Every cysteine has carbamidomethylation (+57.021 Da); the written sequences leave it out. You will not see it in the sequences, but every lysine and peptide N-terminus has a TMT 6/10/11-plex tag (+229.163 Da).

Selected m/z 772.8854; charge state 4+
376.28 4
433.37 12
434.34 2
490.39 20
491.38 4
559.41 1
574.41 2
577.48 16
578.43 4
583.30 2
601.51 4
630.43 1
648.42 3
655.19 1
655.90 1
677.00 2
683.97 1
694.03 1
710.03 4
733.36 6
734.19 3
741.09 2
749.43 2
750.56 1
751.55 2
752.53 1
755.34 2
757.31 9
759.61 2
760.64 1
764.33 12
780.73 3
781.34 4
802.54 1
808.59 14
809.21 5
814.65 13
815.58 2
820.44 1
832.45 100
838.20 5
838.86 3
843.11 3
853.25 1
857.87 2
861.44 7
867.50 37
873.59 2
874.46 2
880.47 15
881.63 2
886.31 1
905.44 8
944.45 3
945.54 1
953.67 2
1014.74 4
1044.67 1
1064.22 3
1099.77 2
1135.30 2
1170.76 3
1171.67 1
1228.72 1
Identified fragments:
- y1+ +K, 376.28
- y2+ +G, 433.37
- y3+ +G, 490.39
- y4+ +S, 577.48
- y5+ +A, 648.42
- b18++, 741.09
- b20++ +GF, 843.11
- b25++, 1014.74
- b26++ +V, 1064.22
- b27++ +A, 1099.77
- b29++ +AA, 1170.76
- y8-H2O+, 873.59
- y2+ isotope, 434.34
- y3+ isotope, 491.38
- y4+ isotope, 578.43
Ranked matches:
  HGGGGGGGSGPSAGSGGGGFGGSAAVAAATASGGK	90%
Modifications: only the fixed ones | Formula: C121[13C]8H204N40[15N]2O46 | Error: +0.0 ppm | Matched intensity: 22% | Bond coverage: 11 of 34 | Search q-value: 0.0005 | From protein: Polycomb protein SUZ12 (SUZ12, Q15022) | Residues: 6-40 | Protein's organism: Homo sapiens | Stretches of unproven order: H1-G18, G19-F20, G21-A25

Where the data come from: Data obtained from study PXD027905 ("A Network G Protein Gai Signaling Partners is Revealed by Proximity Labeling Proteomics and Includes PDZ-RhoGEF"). The sample analysed here came from Homo sapiens. Digestion enzyme: trypsin. Fragmentation was carried out by CID, with Orbitrap Fusion as the instrument. Fragment tolerance: 0.5 m/z.